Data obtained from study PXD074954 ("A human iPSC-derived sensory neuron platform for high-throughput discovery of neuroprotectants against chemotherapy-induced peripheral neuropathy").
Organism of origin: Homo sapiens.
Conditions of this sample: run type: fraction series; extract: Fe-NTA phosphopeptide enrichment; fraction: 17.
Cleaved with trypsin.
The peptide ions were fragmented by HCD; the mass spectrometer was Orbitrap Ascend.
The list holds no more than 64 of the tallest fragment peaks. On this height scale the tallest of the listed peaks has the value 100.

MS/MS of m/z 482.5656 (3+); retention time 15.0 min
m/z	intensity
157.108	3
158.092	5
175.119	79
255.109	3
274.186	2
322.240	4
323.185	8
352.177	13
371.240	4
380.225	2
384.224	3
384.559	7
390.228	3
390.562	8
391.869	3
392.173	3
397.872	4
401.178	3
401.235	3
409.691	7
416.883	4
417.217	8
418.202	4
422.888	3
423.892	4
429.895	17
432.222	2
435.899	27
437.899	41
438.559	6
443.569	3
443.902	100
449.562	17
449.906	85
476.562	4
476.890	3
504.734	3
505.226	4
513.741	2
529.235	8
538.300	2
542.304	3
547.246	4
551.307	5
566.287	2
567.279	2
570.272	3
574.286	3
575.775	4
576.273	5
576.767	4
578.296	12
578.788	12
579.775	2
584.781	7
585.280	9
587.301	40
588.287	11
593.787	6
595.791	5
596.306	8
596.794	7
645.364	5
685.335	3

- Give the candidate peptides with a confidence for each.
  [+304.2071]-S[+79.9663]RDREQDR - near certain, 99%

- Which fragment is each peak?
  175.119  y1
418.202  y3
547.246  y4
352.177  y5^2+
409.691  y6^2+
157.108  y1-H2O
158.092  y1-NH3
401.178  y3-NH3
529.235  y4-H2O
685.335  y5-H2O
645.364  b3-H3PO4
323.185  b3-H3PO4^2+
401.235  b4-H3PO4^2+
587.301  b7-H3PO4^2+
449.906  precursor-H3PO4^3+
476.562  precursor-H2O^3+
476.890  precursor-NH3^3+